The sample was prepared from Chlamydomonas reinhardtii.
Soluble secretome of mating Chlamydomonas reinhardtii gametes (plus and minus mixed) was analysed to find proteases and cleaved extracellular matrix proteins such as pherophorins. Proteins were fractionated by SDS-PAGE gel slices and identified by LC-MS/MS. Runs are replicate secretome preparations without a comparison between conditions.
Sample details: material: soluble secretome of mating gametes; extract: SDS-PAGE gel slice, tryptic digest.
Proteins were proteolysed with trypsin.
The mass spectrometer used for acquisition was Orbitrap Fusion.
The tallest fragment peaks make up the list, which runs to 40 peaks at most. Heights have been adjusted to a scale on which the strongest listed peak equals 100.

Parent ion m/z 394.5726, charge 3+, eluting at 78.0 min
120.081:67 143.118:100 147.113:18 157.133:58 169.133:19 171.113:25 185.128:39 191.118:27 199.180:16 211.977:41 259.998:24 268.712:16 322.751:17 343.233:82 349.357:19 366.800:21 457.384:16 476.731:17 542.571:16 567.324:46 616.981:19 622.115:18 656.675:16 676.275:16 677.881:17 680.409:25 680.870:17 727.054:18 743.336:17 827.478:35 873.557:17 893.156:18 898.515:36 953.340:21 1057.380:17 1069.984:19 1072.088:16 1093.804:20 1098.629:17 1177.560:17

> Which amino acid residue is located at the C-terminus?
Lysine, K.

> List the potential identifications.
LAVAFLSHPVK (confidence 99%)

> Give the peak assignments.
343.233 -> y3 | 120.081 -> imm F | 157.133 -> a2 | 567.324 -> y5 | 185.128 -> b2 | 898.515 -> y8 | 827.478 -> y7 | 680.409 -> y6 | 147.113 -> y1

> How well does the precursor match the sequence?
Computed m/z 394.5729, giving -0.7 ppm error.

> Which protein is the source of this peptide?
RNA helicase (CHLRE_12g539100v5, A0A2K3D5D3), residues 401 to 411.

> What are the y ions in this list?
y1, y3, y5, y6, y7 and y8.